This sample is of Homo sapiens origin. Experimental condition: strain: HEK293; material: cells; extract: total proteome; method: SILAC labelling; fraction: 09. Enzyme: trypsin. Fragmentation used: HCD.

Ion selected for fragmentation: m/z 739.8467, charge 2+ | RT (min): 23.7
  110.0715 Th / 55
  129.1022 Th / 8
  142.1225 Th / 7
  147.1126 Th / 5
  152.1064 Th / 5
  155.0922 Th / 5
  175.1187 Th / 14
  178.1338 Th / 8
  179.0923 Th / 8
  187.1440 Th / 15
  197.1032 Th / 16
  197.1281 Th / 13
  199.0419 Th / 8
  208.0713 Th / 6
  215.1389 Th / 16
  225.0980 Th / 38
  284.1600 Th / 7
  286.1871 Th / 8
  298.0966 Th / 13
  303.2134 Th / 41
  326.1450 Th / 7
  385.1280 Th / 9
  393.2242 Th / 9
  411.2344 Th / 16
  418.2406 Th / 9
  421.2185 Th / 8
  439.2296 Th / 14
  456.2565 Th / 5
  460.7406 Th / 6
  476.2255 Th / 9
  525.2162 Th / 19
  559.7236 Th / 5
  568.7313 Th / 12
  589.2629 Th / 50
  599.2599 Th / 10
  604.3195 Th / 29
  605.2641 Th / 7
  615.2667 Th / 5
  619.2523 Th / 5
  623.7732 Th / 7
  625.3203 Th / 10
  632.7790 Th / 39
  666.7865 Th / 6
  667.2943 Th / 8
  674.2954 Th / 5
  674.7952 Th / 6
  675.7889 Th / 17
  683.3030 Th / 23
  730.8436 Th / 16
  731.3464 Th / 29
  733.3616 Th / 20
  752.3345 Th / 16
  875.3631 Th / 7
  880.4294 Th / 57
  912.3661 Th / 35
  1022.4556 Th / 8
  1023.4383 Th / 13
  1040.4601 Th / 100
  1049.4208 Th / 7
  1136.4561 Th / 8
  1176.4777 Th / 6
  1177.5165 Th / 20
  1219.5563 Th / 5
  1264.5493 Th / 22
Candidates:
1. LTSHC(+57.02)FEWDRK [99%]
Modifications: carbamidomethylation on C5 | Calculated mass: 1477.6772 Da | Error: +1.1 ppm | Backbone bonds with an ion: 10 of 10 | Species: Homo sapiens
Ions assigned: y(7) (1040.46); y(6) (880.43); H immonium (110.07); y(8)²⁺ (589.26); y(2) (303.21); y(9)²⁺ (632.78); internal SH (225.10); y(4) (604.32); y(10)²⁺ (683.30); y(9) (1264.55); y(8) (1177.52); y(5) (733.36); p-H2O²⁺ (730.84); a(4) (411.23); internal SH-CO (197.10); b(2) (215.14); a(2) (187.14); b(4) (439.23); y(7)-NH3 (1023.44); b(2)-H2O (197.13); internal HC(+57.02) (298.10); b(5) (599.26); internal SHC(+57.02) (385.13); y(3) (418.24); y(7)-H2O (1022.46); b(4)-H2O (421.22); y(1)-H2O (129.10); b(10)²⁺+i (667.29); y(2)-NH3 (286.19); y(9)-H2O²⁺ (623.77); internal TSH (326.15); b(7) (875.36); b(3)-H2O (284.16); b(10)²⁺ (666.79); y(10)-NH3²⁺ (674.80); b(9) (1176.48); y(1) (147.11); y(10)-H2O²⁺ (674.30)